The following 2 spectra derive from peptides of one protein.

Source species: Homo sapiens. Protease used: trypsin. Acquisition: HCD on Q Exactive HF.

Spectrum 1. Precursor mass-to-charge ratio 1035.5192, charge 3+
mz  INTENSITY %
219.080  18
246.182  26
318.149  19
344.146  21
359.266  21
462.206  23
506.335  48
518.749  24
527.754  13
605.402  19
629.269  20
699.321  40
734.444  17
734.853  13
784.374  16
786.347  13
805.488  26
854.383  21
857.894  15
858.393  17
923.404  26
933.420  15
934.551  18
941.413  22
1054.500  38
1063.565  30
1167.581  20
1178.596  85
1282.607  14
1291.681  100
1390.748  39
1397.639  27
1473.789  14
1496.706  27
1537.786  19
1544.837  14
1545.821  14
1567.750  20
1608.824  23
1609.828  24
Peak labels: 246.18 -> y2+ | 359.27 -> y3+ | 506.34 -> y4+ | 605.40 -> y5+ | 734.44 -> y6+ | 805.49 -> y7+ | 1063.57 -> y9+ | 1178.60 -> y10+ | 1291.68 -> y11+ | 1390.75 -> y12+ | 1537.79 -> y13+ | 1608.82 -> y14+ | 318.15 -> b3+ | 629.27 -> b6+ | 854.38 -> b8+ | 941.41 -> b9+ | 1054.50 -> b10+ | 527.75 -> b10++ | 1167.58 -> b11+ | 1282.61 -> b12+ | 1397.64 -> b13+ | 699.32 -> b13++ | 1496.71 -> b14+ | 1567.75 -> b15+ | 784.37 -> b15++ | 857.89 -> b16++ | 1473.79 -> y13-CH4SO+ | 923.40 -> b9-H2O+ | 462.21 -> b9-H2O++ | 518.75 -> b10-H2O++ | 219.08 -> int M[Oxidation]A | 344.15 -> int LDD | 858.39 -> b16++ iso1 | 1609.83 -> y14+ iso1
Sequence: VM[Oxidation]AHSSPQSILDDVAM[Oxidation]VLDEEAEVFIVK, 0.99

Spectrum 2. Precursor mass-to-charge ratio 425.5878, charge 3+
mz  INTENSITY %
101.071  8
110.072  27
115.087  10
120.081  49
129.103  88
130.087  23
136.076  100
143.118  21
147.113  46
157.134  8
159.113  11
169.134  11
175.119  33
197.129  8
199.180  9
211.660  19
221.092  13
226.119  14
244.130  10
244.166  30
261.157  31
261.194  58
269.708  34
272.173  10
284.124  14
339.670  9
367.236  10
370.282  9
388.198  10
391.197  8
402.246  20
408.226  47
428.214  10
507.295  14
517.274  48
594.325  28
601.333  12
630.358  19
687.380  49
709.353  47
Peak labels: 147.11 -> y1+ | 261.16 -> y2+ | 408.23 -> y3+ | 507.30 -> y4+ | 594.33 -> y5+ | 709.35 -> y6+ | 129.10 -> b2++ | 370.28 -> b3+ | 130.09 -> y1-NH3+ | 244.13 -> y2-NH3+ | 391.20 -> y3-NH3+ | 120.08 -> Imm-F
Sequence: KKLPVDSVFNK, 0.99

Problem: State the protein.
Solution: RNA-binding protein 25 (RBM25, P49756).

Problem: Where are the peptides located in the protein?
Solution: KKLPVDSVFNK (687-697), VMAHSSPQSILDDVAMVLDEEAEVFIVK (798-825).

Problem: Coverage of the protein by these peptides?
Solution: The coverage comes to 39 of 843 residues, or 5%.